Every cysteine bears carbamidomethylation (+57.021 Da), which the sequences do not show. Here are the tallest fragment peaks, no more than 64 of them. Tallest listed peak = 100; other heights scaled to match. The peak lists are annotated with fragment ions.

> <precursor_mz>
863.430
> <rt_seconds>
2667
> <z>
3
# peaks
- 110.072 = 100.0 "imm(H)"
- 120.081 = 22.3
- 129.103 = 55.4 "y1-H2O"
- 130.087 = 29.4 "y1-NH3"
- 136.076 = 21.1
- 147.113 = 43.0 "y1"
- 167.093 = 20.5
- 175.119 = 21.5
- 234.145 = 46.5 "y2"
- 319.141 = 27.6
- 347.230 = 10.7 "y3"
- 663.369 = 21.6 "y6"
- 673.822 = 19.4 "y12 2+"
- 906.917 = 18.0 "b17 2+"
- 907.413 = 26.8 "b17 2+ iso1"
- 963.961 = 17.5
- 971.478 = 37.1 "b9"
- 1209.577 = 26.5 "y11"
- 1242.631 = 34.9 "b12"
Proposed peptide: VREEGTGLELTGHGSCEITNTLSK (confidence 0.90)
PTMs: only the fixed ones | Formula: C106H178N32O41S | Intensity explained: 78% | Backbone bonds with an ion: 8 of 23 | Source protein: Pregnancy zone protein (LOC100061763, F6REX3) | Precursor neutral mass: 2587.268 Da

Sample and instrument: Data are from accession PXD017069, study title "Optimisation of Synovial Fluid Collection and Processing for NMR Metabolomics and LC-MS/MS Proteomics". Sample species: Equus caballus. Digestion enzyme: trypsin. Spectra from Q Exactive.